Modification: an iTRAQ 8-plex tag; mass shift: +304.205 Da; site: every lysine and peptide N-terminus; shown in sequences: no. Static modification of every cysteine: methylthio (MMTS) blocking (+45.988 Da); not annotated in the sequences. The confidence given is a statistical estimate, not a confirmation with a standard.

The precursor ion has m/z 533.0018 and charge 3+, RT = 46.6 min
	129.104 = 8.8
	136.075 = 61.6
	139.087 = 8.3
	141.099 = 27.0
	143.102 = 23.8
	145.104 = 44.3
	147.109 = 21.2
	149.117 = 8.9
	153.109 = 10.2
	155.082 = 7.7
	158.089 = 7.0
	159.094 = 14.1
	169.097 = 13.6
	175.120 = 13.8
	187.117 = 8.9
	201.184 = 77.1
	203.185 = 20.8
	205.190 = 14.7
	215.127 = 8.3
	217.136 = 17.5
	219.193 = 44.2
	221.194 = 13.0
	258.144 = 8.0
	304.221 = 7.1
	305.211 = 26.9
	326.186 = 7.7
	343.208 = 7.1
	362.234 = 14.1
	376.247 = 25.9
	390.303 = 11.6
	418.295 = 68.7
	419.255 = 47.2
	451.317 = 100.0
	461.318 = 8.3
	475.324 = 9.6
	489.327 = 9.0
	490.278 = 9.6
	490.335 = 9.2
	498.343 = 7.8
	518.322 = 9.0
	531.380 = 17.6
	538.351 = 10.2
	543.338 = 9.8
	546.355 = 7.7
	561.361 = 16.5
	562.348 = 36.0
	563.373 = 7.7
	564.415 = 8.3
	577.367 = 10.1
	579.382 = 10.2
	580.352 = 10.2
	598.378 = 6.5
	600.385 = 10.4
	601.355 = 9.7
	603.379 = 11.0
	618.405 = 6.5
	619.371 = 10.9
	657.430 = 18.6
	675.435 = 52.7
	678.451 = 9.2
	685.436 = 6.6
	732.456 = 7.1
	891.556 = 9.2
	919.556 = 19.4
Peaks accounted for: 451.317 y1, 579.382 y2, 678.451 y3, 418.295 b1, 531.380 b2, 618.405 b3, 675.435 b4, 919.556 b6, 562.348 y2-17, 657.430 b4-18, 390.303 a1, 891.556 a6, 258.144 internal-LSG, 305.211 cleaved tag
Peptide: ILSGPFVQK
Conf.: 99%
Theoretical neutral mass: 1595.9860 Da | Matched intensity: 33% | Backbone bonds with an ion: 7 of 8 | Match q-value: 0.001 | Protein: Trifunctional purine biosynthetic protein adenosine-3 (GART, P22102) | Location: 898-906 | Measured neutral mass: 1595.984 Da

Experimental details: The sample was prepared from Homo sapiens. Sample details: strain: Calu-3; material: cells. Digestion was done with trypsin. MS/MS acquired on TripleTOF 5600.